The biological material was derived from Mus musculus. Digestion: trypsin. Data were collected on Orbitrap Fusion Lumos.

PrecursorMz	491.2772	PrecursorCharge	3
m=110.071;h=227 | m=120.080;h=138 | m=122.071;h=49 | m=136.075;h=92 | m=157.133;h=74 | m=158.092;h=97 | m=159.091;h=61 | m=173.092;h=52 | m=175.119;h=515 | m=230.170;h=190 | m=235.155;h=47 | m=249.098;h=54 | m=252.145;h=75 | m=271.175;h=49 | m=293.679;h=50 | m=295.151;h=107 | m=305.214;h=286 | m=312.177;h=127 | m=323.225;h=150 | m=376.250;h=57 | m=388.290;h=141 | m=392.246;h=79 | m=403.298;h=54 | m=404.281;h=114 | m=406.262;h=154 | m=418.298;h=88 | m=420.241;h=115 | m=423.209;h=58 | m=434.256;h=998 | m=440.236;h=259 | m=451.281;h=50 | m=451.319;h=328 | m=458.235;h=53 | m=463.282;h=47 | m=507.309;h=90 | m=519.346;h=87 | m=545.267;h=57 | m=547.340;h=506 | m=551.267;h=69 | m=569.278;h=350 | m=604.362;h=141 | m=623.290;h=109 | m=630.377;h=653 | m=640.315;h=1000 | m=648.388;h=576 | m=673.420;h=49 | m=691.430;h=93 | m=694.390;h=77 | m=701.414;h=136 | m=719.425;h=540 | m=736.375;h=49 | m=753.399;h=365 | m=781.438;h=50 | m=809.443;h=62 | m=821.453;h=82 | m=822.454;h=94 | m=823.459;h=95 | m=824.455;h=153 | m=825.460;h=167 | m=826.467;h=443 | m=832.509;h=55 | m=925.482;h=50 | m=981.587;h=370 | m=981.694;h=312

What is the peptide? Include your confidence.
{"[+304.2071]-ELTALAEQHR": "99%"}

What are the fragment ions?
mz,ion
110.071,immonium H
158.092,y1-NH3
173.092,int TA
175.119,y1
295.151,y2-NH3
305.214,tag ion
312.177,y2
406.262,a1
423.209,y3-NH3
434.256,b1
440.236,y3
519.346,a2
547.340,b2
551.267,y4-H2O
569.278,y4
623.290,y5-NH3
630.377,b3-H2O
640.315,y5
648.388,b3
691.430,a4
701.414,b4-H2O
719.425,b4
736.375,y6-NH3
753.399,y6
832.509,b5
925.482,y8